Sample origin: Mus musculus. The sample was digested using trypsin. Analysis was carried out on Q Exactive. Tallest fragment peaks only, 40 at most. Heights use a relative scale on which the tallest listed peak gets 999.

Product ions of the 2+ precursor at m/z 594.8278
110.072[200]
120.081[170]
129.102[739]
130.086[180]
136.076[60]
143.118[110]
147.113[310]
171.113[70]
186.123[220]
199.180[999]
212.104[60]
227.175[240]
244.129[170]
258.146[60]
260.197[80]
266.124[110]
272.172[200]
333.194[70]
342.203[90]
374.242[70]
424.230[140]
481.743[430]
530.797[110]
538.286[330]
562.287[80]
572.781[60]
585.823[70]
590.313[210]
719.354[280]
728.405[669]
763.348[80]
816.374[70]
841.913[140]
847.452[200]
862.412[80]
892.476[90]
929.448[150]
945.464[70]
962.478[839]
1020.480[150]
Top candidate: LIDKESENIK
Confidence: almost certain, 99%
Close rivals: none
PTMs: none; Molecular formula: C51H89N13O19; Matched intensity: 66%; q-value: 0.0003; Protein's organism: Mus musculus; Termini: one end was not made by the enzyme; Residues whose order the peaks leave open: S6-E7
Ions assigned:
110.072[200] [none]
120.081[170] [none]
129.102[739] [y1-H2O]
130.086[180] [y1-NH3]
136.076[60] [none]
143.118[110] [none]
147.113[310] [y1]
171.113[70] [none]
186.123[220] [none]
199.180[999] [a2]
212.104[60] [none]
227.175[240] [b2]
244.129[170] [internal-DK]
258.146[60] [internal-KE]
260.197[80] [y2]
266.124[110] [none]
272.172[200] [none]
333.194[70] [none]
342.203[90] [b3]
374.242[70] [y3]
424.230[140] [y7(2+)]
481.743[430] [y8(2+)]
530.797[110] [none]
538.286[330] [y9(2+)]
562.287[80] [none]
572.781[60] [none]
585.823[70] [parent-H2O(2+)]
590.313[210] [y5]
719.354[280] [y6]
728.405[669] [none]
763.348[80] [none]
816.374[70] [none]
841.913[140] [none]
847.452[200] [y7]
862.412[80] [none]
892.476[90] [none]
929.448[150] [b8]
945.464[70] [none]
962.478[839] [y8]
1020.480[150] [none]